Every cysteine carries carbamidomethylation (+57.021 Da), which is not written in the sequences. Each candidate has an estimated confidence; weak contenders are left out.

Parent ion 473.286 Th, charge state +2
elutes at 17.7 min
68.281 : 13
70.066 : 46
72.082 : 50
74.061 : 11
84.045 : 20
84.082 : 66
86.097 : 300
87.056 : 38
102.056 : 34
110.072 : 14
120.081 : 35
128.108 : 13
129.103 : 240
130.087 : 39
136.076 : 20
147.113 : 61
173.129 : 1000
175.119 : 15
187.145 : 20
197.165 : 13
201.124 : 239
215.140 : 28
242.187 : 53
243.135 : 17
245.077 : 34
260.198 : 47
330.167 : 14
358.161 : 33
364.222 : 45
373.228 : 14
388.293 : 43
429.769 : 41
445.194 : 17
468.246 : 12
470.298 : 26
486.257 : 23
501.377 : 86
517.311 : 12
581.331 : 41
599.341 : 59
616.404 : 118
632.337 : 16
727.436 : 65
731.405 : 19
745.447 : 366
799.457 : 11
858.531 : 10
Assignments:
147.11  y1
260.20  y2
388.29  y3
501.38  y4
616.40  y5
745.45  y6
373.23  y6²⁺
858.53  y7
429.77  y7²⁺
201.12  b2
330.17  b3
445.19  b4
799.46  b7
129.10  y1-H2O
130.09  y1-NH3
242.19  y2-H2O
727.44  y6-H2O
364.22  y6-H2O²⁺
173.13  a2
215.14  internal LE-CO
243.14  internal LE
245.08  internal ED
358.16  internal LED
470.30  internal DLKL
486.26  internal EDLK
84.05  imm. E-H2O
84.08  imm. K-NH3
86.10  imm. L/I
102.06  imm. E
Leading candidate: SLEDLKLK
How sure: 0.99
PTMs: none
Monoisotopic mass: 944.5542 Da
Explained intensity: 87%
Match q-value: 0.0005
Measured neutral mass: 944.557 Da
Order taken from the database: none

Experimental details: Sample species: Homo sapiens. Sample conditions: material: skin; fraction: upper gel band. The enzyme used for digestion was trypsin. Acquisition details: instrument Orbitrap Eclipse, fragmentation HCD.